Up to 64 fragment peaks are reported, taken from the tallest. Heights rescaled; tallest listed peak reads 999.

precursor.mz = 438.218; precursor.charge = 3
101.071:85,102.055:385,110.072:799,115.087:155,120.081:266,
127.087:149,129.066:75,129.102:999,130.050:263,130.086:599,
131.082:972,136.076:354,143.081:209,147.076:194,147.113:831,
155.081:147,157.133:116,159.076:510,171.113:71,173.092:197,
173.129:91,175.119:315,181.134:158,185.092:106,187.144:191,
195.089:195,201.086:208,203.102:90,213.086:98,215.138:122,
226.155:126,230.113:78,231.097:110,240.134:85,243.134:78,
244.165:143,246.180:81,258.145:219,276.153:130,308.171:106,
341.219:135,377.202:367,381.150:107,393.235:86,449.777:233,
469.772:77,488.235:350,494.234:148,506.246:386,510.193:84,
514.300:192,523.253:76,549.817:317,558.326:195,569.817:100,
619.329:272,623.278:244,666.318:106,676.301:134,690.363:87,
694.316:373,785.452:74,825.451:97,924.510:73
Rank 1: LGHGEEALETEK, very high
Modified residues: none
Formula: C55H89N15O22
Theoretical neutral mass: 1311.6307 Da
Bond coverage: 9 of 11
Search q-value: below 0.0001
Source protein: RNA helicase aquarius (salsa, Q7KSN8)
Residues: 892-903
Assignments:
102.06: Imm-E
110.07: Imm-H
129.10: y1-H2O
130.09: y1-NH3
147.11: y1
171.11: b2
258.15: y2-H2O
276.15: y2
308.17: b3
377.20: y3
381.15: internal GHGE
488.24: y4-H2O
494.23: b5
506.25: y4
619.33: y5
623.28: b6
666.32: a7
676.30: b7-H2O
690.36: y6
694.32: b7

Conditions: The sample analysed here came from Drosophila melanogaster. Proteolysis was carried out with trypsin. MS instrument: Q Exactive | fragmentation: HCD.